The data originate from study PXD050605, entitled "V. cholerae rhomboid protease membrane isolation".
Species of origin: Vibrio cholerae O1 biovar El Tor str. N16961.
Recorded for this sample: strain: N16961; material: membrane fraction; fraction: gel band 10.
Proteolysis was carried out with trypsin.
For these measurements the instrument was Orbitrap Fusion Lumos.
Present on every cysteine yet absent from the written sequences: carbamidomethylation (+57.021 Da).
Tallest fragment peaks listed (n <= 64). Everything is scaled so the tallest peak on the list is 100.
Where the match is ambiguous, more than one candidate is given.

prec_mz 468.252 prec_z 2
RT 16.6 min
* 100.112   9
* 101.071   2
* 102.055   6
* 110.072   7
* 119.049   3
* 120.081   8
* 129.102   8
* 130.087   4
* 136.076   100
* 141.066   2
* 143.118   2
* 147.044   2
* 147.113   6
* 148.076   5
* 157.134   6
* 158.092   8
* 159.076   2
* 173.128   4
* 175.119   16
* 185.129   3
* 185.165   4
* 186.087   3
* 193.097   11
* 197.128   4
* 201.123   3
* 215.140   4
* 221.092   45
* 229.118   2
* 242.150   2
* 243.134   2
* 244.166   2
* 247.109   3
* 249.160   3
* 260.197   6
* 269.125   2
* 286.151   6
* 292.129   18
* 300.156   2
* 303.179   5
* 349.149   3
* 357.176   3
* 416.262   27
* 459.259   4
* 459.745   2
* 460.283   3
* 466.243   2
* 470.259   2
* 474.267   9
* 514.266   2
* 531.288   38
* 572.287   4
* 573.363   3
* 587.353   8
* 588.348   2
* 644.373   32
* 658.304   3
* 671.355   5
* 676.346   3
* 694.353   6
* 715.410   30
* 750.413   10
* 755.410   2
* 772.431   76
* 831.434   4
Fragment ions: {"y1 +R": 175.119, "y2 +Q": 303.179, "y3 +I": 416.262, "y4 +D": 531.288, "y5 +L": 644.373, "y6 +A": 715.410, "y7 +G": 772.431, "b2 +YG": 221.092, "b3 +A": 292.129, "y1-NH3": 158.092, "y2-NH3": 286.151, "y4-NH3": 514.266, "y7-NH3": 755.410, "a2": 193.097, "AL-CO internal": 157.134, "AL internal": 185.129, "LD-CO internal": 201.123, "LD internal": 229.118, "IQ internal": 242.150, "ALD internal": 300.156, "DIQ internal": 357.176, "LDIQ internal": 470.259, "Imm-Q": 101.071, "Imm-Y": 136.076}
Candidate sequences: {"YGALDIQR": "99%"}
Chemical formula: C41H66N12O13
Theoretical neutral mass: 934.4872 Da
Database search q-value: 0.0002
Protein match: histidine kinase (VC_0622, Q9KUA1)
Observed mass: 934.489 Da
Order taken from the database: none